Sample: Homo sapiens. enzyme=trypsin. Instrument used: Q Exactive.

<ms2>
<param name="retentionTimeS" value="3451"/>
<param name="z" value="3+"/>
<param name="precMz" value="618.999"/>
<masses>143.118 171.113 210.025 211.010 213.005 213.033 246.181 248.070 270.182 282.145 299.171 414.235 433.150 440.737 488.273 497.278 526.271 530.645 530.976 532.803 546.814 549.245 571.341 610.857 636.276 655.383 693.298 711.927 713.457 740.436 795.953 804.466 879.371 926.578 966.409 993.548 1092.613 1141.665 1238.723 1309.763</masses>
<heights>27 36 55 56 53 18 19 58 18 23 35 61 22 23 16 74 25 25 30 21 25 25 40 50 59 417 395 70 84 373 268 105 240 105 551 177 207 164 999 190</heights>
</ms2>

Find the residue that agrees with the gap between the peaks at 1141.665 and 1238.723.
Gap: 97.058 | Match: proline (P) | Residue mass: 97.053

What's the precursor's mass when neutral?
Result 1853.975 Da; calc: (m/z − 1.00728) × 3.

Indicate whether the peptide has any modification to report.
Yes. Mods: carbamidomethylation on C2.

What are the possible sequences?
SC(cam)QGLAPSQGRPGLSLVK (prob. 99%)

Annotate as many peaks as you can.
* 143.118 = int(GL-CO)
* 171.113 = int(GL)
* 246.181 = y2
* 248.070 = b2
* 299.171 = int(QGL)
* 433.150 = b4
* 526.271 = int(PSQGR)
* 571.341 = y11++
* 610.857 = y12-H2O++
* 655.383 = y13++
* 711.927 = y14++
* 713.457 = y7
* 740.436 = y15++
* 795.953 = y16-NH3++
* 804.466 = y16++
* 926.578 = y9
* 1141.665 = y11
* 1238.723 = y12
* 1309.763 = y13